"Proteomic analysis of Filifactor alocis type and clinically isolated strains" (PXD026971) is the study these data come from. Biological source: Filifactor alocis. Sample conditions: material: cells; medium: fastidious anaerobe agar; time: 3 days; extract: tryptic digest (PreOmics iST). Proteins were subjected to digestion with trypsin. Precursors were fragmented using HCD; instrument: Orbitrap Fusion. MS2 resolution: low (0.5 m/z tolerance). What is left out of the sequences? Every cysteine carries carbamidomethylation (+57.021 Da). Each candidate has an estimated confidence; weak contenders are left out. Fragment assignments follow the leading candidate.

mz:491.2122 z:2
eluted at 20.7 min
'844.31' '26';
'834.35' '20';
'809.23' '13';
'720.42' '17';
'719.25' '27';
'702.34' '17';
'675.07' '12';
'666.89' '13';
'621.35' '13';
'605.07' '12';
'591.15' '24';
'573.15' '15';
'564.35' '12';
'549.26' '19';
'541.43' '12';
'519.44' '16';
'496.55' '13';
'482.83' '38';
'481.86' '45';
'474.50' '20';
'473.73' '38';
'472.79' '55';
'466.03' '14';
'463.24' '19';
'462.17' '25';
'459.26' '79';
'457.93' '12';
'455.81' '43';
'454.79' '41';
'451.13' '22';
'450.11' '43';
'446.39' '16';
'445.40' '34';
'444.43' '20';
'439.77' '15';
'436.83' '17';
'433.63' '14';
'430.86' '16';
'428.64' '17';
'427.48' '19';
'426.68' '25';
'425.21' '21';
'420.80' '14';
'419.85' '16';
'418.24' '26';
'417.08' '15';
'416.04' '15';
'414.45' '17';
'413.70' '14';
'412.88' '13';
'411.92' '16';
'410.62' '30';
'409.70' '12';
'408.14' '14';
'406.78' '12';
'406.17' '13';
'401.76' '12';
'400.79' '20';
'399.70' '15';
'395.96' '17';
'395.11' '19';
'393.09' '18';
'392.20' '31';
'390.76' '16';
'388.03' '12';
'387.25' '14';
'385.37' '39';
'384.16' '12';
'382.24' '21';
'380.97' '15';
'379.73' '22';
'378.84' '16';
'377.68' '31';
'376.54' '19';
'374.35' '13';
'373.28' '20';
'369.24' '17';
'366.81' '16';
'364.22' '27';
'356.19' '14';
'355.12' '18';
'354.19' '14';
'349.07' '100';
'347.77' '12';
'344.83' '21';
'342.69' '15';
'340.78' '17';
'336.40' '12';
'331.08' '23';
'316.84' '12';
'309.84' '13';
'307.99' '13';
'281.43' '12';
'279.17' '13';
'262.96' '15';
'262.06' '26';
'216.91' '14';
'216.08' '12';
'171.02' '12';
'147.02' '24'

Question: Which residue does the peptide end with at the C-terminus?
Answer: Lysine (K).

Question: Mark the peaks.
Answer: 147.02 [y1] | 262.06 [y2] | 349.07 [y3] | 462.17 [y4] | 591.15 [y5] | 719.25 [y6] | 834.35 [y7] | 262.96 [b2] | 331.08 [y3-H2O] | 481.86 [parent-H2O²⁺]

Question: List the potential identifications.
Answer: M(+15.99)DQELSDK
Conf.: very high

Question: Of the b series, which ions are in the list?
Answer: b2.

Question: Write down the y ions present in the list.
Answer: y1, y2, y3, y4, y5, y6 and y7.

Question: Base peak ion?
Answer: Identity of m/z 349.07: y3 - the last 3 residues (SDK), charge 1+.